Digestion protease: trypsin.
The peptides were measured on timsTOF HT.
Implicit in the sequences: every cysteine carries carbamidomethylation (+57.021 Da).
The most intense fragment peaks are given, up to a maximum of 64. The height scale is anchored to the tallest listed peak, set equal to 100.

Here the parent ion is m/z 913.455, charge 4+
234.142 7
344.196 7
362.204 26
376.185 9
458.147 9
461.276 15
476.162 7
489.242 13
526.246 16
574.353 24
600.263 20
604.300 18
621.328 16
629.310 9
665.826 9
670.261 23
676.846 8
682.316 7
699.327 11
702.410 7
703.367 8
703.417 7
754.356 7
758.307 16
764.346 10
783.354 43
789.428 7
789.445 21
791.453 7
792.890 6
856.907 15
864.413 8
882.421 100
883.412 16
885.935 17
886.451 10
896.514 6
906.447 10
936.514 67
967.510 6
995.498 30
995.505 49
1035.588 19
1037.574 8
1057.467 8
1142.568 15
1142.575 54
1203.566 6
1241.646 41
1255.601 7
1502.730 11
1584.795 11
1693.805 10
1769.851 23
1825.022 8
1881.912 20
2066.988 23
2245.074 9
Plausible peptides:
* QEPEDALVLFVEDVNAAVDGSTDGGSVFSQLVQSK	probable
Modifications: none | Chemical formula: C158H248N40O59 | Calculated mass: 3649.7635 Da | Explained intensity: 61% | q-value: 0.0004 | Source protein: Capsid and scaffold protein (A0A6M4B771) | Protein positions: 310-344 | Specificity: one end was not made by the enzyme
Fragment assignments: b8 = 882.421, y8 = 936.514, b10 = 1142.575, b9 = 995.505, b7 = 783.354, b11 = 1241.646, y3 = 362.204, y5 = 574.353, y21 = 2066.988, b6 = 670.261, b16 = 1769.851, y7 = 789.445, y19 = 1881.912, y9 = 1035.588, y4 = 461.276, b14 = 1584.795, y17-H2O = 1693.805, int. FVE = 376.185, b8-H2O = 864.413, y3-H2O = 344.196, y2 = 234.142, y6 = 702.410, a9 = 967.510